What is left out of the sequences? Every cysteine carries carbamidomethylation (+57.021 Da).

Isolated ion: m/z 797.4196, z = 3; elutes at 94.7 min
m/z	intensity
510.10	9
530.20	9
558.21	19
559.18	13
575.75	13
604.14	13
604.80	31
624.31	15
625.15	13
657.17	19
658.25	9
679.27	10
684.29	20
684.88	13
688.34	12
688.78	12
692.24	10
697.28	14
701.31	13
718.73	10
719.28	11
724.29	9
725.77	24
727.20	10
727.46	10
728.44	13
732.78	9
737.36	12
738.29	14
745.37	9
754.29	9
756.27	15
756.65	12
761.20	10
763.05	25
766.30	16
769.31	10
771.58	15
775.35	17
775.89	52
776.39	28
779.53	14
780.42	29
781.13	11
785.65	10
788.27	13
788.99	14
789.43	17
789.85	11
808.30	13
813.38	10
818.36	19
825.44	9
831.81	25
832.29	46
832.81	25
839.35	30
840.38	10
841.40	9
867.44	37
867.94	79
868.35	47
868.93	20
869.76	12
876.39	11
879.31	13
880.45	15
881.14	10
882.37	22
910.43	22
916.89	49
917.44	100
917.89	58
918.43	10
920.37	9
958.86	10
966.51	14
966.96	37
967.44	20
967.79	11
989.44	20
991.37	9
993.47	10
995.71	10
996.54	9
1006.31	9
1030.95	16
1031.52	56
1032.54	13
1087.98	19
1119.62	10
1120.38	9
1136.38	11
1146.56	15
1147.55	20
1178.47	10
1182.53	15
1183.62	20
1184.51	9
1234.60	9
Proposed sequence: TDIEVVAINDLGPVETN(+0.98)AHLLR [more likely than not]
Annotated peaks: 917.44 is y17²⁺, 867.94 is y16²⁺, 917.89 is b18-H2O²⁺, 1031.52 is y19²⁺, 775.89 is y14²⁺, 832.29 is y15²⁺, 966.96 is y18²⁺, 604.80 is y11²⁺, 1183.62 is b11, 558.21 is b5, 728.44 is b7, 995.71 is b19²⁺, 825.44 is y7, 1184.51 is b11 iso1, 724.29 is y6

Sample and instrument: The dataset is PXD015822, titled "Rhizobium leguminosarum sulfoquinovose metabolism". The sample originates from Rhizobium cf. leguminosarum. Recorded for this sample: material: whole cell lysate; treatment: sulfoquinovose. Proteins were digested with trypsin. Instrument and fragmentation method: LTQ Orbitrap Elite, CID. Fragment m/z values are accurate only to about 0.5.